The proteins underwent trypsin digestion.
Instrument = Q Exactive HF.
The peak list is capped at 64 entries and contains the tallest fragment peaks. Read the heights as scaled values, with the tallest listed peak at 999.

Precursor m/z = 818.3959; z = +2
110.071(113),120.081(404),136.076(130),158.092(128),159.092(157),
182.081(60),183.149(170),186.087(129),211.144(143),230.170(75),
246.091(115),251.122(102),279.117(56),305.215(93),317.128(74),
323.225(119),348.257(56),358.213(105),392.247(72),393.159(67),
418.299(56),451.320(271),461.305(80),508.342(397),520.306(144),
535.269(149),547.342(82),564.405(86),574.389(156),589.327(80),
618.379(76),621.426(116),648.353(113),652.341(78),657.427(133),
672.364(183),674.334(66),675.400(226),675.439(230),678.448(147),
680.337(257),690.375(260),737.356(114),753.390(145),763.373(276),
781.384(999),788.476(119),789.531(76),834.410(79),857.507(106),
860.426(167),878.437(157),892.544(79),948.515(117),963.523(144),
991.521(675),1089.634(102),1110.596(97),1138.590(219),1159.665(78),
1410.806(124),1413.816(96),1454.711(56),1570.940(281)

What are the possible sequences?
* (+304.21)-SQC(+57.02)TPLFMNAY 99%

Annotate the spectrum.
781.384 -> b4 | 991.521 -> b6 | 120.081 -> immonium F | 763.373 -> b4-H2O | 680.337 -> b3 | 1138.590 -> b7 | 860.426 -> b5-H2O | 878.437 -> b5 | 753.390 -> a4 | 520.306 -> b2 | 963.523 -> a6 | 136.076 -> immonium Y | 358.213 -> int PLF | 1110.596 -> a7 | 305.215 -> whole tag | 652.341 -> a3 | 317.128 -> int MNA | 392.247 -> b1 | 393.159 -> int FMN | 674.334 -> int PLFMNA | 182.081 -> y1 | 1454.711 -> b10

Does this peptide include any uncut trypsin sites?
Missed cleavages: none.